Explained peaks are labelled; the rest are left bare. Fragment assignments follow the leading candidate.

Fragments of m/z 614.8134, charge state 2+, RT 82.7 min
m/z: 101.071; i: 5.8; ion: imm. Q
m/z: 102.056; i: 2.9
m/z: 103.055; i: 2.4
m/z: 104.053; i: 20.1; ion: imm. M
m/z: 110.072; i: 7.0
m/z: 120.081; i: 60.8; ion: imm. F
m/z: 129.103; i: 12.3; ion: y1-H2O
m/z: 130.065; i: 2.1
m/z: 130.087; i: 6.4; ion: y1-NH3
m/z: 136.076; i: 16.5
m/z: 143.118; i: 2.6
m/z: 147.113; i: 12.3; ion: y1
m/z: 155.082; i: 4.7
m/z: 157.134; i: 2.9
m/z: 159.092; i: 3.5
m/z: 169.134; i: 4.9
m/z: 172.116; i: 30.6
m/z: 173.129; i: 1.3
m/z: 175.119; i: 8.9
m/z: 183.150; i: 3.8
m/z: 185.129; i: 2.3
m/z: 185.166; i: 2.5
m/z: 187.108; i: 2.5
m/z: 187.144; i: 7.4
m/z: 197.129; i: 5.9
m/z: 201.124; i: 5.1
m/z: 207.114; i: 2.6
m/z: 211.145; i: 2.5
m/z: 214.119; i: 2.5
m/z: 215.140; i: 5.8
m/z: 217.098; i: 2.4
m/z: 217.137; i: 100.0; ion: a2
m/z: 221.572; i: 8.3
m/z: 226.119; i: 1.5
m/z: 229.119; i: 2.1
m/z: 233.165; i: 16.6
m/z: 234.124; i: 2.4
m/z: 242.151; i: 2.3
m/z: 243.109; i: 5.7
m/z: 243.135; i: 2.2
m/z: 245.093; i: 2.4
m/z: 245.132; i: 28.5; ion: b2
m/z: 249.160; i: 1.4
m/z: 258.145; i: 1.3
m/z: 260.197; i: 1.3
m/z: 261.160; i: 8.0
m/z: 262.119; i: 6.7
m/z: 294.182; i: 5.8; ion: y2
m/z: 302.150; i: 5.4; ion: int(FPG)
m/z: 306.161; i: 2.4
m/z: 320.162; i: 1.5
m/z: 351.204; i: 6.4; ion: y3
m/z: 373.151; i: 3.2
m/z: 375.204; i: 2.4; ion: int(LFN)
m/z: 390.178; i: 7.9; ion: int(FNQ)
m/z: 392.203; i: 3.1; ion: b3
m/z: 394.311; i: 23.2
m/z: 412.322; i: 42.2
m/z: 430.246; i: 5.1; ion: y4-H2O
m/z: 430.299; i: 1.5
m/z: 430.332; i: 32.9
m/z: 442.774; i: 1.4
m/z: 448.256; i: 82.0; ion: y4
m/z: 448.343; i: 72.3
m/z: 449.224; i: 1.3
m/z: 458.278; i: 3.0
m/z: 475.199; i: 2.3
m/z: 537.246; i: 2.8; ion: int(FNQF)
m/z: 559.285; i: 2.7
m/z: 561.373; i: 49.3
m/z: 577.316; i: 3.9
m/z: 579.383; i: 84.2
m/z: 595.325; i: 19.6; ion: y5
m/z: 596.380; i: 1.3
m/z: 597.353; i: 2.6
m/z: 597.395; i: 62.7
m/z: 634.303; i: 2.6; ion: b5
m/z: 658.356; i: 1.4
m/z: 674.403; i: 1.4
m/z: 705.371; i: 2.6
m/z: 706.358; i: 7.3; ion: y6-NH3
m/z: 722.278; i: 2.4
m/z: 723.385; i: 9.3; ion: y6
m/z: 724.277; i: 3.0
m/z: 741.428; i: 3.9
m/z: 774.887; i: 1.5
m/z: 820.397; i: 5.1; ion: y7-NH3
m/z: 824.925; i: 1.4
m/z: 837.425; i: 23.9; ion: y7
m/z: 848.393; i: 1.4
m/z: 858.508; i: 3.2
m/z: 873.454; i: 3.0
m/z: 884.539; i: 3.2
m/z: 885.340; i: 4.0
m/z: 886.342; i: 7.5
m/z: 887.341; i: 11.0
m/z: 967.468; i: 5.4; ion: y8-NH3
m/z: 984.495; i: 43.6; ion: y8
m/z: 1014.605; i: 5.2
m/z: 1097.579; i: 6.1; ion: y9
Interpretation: MLFNQFPGFK, probability 99%
PTMs: none
Chemical formula: C60H85N13O13S
Calculated mass: 1227.6111 Da
Share of listed intensity explained: 43%
Residues the ladder does not order: none

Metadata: Sample origin: Homo sapiens. Conditions of this sample: material: kidney tissue; method: LC-MS/MS, Q Exactive HF. Fragmentation type: HCD.